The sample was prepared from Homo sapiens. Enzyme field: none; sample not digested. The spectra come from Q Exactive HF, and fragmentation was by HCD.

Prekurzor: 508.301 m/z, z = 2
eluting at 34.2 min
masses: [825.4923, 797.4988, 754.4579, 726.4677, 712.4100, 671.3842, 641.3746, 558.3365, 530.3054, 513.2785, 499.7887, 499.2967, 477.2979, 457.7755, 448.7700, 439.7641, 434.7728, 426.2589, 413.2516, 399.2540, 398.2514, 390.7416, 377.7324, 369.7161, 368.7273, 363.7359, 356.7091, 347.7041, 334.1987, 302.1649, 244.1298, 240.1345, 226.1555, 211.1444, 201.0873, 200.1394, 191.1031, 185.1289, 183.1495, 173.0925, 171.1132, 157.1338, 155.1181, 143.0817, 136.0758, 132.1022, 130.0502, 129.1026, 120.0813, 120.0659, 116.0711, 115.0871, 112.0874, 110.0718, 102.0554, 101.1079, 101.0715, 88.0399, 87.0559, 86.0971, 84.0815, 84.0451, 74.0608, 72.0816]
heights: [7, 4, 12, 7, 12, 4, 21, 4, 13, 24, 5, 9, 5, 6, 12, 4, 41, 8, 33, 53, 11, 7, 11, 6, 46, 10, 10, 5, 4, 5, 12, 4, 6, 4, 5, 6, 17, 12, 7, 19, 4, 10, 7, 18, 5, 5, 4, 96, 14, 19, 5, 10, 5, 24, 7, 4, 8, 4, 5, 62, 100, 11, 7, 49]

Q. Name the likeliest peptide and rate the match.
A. RLQDKLAAT, probability 95%

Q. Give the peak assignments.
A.
- 74.0608: immonium T
- 84.0451: immonium Q-NH3
- 84.0815: immonium K-NH3
- 86.0971: immonium L/I
- 88.0399: immonium D
- 101.0715: immonium Q
- 101.1079: immonium K
- 102.0554: y1-H2O
- 112.0874: immonium R-NH3
- 120.0659: y1
- 173.0925: y2-H2O
- 191.1031: y2
- 244.1298: y3-H2O
- 368.7273: b6-H2O 2+
- 377.7324: b6 2+
- 398.2514: b3
- 413.2516: b7 2+
- 439.7641: b8-H2O 2+
- 448.7700: b8 2+
- 499.2967: prec-H2O 2+
- 499.7887: prec-NH3 2+
- 513.2785: b4
- 641.3746: b5
- 726.4677: a6
- 754.4579: b6
- 797.4988: a7
- 825.4923: b7

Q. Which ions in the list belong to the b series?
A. b3, b4, b5, b6, b7 and b8.

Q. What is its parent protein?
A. Mitoregulin (MTLN, Q8NCU8), residues 41 to 49.

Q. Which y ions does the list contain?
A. y1 and y2.

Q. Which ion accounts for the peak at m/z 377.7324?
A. That peak, m/z 377.7324, is b6 2+: the first 6 residues (RLQDKL), charge 2+.